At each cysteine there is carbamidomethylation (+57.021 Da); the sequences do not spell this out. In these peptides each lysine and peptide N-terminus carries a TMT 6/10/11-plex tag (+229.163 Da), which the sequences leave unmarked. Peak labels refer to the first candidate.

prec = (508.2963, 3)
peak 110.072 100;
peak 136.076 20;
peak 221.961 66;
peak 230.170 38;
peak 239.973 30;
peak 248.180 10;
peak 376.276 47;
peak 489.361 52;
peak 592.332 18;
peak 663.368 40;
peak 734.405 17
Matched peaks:
y1 376.276
y2 489.361
b4 592.332
b5 663.368
b6 734.405
imm H 110.072
imm Y 136.076
whole tag 230.170
Suggested sequence: FSAGAAYHLK
Certainty: near certain
Alternatives: none
Modifications: only the fixed ones
Error: -2.5 ppm
Intensity explained: 76%
Bonds covered: 5 of 9
Organism: Danio rerio
Residues whose order the peaks leave open: F1-G4, Y7-H8

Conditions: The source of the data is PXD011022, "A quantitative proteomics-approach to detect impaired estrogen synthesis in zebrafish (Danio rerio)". The sample material stems from Danio rerio. Tissue homogenized in urea/thiourea/CHAPS/TEAB; TCEP reduction, iodoacetamide alkylation, overnight trypsin digestion; TMT-6plex labelling and pooling; nanoLC gradient 5–95% acetonitrile, data-dependent acquisition on Q Exactive. Recorded for this sample: material: testis; time: 21 days exposure. The peptides result from digestion with trypsin. Run on Q Exactive.